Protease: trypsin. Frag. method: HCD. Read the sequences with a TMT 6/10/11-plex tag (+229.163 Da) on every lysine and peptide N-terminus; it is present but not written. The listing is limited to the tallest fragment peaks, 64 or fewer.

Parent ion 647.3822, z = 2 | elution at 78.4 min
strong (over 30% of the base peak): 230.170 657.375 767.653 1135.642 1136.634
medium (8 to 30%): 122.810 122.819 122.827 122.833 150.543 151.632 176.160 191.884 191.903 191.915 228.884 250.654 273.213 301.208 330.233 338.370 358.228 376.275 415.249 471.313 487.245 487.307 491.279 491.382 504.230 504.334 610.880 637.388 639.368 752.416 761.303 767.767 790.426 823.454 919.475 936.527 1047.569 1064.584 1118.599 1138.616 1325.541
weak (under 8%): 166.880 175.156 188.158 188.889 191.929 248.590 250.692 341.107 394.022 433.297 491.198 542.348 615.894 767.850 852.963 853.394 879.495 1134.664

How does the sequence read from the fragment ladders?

A neutral mass of 1292.750 Da follows from the precursor at m/z 647.3822 with charge 2+.

Reading from the C-terminal end, the y series starts at water plus a proton (19.018):
y1 376.275: +357.257 = K(+229.16)
y3 637.388: +261.113 = a gap that could be F + N
y4 752.416: +115.028 = D
y5 823.454: +71.038 = A
y6 936.527: +113.073 = L/I
Last y ion to whole peptide (MH+): 357.23 = Q with the terminal +229.16

With a proton (1.007) as the starting point, the b ladder from the N-terminus reads:
b1 358.228: +357.221 = Q with the terminal +229.16
b2 471.313: +113.085 = L/I
b3 542.348: +71.035 = A
b4 657.375: +115.027 = D
Remainder from the last b ion to MH+ minus water: 618.37 = a stretch that the mass alone does not identify

Putting the steps together: QLAD[261.113]K. This is not a full sequence. Mass does not tell L from I, so L stands for either.

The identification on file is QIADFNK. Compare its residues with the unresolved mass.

FN weighs 261.111, for the gap of 261.113.
Peptide mass: 1292.749 Da (calculated).

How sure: 0.99
Marked peaks: 230.170 [whole tag] | 330.233 [a1] | 358.228 [b1] | 376.275 [y1] | 471.313 [b2] | 542.348 [b3] | 637.388 [y3] | 639.368 [b4-H2O] | 657.375 [b4] | 752.416 [y4] | 823.454 [y5] | 936.527 [y6]